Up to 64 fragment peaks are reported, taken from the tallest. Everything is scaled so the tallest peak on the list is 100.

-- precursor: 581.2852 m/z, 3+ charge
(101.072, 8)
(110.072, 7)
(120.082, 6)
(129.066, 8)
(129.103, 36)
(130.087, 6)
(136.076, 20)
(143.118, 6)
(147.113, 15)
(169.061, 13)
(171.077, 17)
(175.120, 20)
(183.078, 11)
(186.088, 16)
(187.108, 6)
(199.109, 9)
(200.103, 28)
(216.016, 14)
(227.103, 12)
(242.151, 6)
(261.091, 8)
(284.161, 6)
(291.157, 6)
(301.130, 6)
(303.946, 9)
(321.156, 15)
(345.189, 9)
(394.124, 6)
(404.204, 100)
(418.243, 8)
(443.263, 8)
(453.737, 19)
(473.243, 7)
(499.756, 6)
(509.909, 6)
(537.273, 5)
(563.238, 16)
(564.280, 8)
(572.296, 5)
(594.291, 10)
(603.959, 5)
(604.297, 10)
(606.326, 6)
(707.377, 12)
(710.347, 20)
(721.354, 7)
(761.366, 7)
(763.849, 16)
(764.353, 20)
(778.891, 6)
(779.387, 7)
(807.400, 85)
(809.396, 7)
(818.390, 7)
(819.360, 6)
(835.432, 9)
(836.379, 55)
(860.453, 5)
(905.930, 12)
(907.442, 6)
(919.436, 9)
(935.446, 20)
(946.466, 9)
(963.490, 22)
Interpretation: KSVQYDDVPEYKDR
Probability: 0.99
Mods: none | Bonds covered: 10 of 13 | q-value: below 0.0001 | Organism: Mus musculus | Measured neutral mass: 1740.834 Da
Labelled peaks:
mz,ion
101.072,imm(Q)
136.076,imm(Y)
175.120,y1
187.108,internal SV
199.109,b2-NH3
227.103,internal PE
291.157,y4²⁺
394.124,internal YDD
404.204,y6²⁺
418.243,y3
443.263,b4
453.737,y7²⁺
564.280,y4-NH3
606.326,b5
710.347,y5
721.354,b6
763.849,y12²⁺
764.353,y12²⁺ M+1
807.400,y6
819.360,b7-NH3
836.379,b7
935.446,b8

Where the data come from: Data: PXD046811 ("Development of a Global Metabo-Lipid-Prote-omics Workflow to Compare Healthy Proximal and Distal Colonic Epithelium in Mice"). Derived from Mus musculus. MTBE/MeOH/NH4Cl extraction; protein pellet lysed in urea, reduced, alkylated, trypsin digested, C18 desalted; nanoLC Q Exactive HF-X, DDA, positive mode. Experimental condition: genotype: wild type; health: healthy. enzyme=trypsin. Instrument: Q Exactive HF-X (fragmentation by HCD).